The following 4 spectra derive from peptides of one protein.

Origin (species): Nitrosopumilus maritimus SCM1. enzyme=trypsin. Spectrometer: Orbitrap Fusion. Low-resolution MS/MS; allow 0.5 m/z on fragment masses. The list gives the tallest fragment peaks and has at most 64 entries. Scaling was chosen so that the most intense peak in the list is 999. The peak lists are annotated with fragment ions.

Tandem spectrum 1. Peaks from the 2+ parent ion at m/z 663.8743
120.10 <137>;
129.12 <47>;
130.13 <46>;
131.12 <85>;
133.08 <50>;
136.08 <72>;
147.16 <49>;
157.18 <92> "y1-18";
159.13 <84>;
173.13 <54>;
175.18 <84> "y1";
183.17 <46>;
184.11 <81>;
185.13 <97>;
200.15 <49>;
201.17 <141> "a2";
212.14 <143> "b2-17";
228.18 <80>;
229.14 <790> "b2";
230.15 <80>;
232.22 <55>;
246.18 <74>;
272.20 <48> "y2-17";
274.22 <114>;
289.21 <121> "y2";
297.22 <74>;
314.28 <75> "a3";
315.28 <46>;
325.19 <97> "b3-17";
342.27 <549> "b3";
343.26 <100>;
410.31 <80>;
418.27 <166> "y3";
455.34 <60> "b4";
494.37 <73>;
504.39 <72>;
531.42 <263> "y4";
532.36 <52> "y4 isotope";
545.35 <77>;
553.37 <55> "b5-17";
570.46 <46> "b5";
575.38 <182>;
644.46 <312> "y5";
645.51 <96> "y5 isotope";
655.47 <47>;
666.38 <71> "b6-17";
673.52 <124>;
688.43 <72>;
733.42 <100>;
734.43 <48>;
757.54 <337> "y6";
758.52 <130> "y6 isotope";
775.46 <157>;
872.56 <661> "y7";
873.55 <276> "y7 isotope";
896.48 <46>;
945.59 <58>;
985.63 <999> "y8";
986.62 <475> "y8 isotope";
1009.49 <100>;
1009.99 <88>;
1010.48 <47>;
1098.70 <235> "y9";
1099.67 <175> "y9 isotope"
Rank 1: NNILDLLIENR 0.99

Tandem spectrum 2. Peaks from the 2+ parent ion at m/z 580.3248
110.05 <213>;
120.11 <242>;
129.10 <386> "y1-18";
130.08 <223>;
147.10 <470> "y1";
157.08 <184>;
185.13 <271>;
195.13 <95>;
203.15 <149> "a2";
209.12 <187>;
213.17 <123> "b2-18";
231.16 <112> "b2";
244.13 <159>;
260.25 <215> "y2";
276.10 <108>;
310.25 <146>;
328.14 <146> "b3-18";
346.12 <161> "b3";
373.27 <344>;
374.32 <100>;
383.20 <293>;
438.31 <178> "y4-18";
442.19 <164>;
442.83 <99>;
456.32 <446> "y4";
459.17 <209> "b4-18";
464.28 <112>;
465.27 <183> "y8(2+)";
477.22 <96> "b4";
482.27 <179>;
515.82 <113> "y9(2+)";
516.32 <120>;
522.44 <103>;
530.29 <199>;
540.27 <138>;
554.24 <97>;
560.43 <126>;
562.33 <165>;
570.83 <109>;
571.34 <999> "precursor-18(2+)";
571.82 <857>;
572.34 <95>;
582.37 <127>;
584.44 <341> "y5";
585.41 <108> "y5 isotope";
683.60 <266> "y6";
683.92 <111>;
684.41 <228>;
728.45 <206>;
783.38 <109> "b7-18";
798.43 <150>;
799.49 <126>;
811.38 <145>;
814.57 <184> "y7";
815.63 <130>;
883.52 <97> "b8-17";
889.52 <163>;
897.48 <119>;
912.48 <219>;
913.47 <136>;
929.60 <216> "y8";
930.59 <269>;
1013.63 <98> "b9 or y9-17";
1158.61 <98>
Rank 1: ETDMVKPVLK 0.99

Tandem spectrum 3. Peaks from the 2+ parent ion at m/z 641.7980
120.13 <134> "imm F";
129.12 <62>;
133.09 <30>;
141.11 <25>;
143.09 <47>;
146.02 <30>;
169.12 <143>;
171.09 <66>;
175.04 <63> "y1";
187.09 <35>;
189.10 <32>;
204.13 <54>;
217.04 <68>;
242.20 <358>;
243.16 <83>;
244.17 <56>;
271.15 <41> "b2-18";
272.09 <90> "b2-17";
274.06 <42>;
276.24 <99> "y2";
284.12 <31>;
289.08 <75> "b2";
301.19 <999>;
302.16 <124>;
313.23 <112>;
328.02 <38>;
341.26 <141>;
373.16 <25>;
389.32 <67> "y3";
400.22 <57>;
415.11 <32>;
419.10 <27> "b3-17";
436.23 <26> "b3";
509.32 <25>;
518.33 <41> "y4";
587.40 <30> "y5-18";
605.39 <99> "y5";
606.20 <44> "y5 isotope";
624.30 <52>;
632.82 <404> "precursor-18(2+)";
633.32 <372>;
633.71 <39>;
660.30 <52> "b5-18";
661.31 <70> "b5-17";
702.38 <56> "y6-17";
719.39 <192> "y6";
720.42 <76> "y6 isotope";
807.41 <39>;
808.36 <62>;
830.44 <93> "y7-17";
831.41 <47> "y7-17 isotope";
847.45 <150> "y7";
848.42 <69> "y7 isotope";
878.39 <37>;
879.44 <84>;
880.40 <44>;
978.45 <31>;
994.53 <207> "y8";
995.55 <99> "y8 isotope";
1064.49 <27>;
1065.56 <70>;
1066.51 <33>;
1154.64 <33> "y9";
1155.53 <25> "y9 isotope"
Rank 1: QC[Carbamidomethyl]FQNSELTR 0.99

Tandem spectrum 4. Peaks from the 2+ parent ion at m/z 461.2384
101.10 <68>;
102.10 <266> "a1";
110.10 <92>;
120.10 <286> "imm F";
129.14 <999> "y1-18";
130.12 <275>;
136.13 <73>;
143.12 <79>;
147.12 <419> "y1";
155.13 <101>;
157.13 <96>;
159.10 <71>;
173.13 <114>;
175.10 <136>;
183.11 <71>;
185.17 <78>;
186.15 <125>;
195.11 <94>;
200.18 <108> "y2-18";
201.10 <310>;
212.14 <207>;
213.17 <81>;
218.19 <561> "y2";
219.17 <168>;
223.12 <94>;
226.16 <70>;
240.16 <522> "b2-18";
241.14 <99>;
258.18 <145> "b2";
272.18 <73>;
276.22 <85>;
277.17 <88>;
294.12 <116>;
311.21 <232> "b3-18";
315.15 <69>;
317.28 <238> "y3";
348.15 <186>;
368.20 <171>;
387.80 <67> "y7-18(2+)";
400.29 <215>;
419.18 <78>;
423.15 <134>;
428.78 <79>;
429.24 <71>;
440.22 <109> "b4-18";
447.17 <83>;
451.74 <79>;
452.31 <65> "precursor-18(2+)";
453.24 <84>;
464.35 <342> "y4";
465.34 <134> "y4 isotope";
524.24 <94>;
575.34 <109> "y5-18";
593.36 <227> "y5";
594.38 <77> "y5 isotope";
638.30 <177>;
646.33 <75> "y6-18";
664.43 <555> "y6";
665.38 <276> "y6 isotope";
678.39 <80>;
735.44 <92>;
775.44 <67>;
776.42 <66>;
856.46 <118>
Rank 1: EQAEFVAK 0.99

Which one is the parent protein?
Metal dependent phosphohydrolase (Nmar_0735, A9A4E2).

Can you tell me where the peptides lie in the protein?
NNILDLLIENR (12-22), QCFQNSELTR (155-164), ETDMVKPVLK (230-239), EQAEFVAK (417-424).

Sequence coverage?
Covered residues: 39/437 (9%).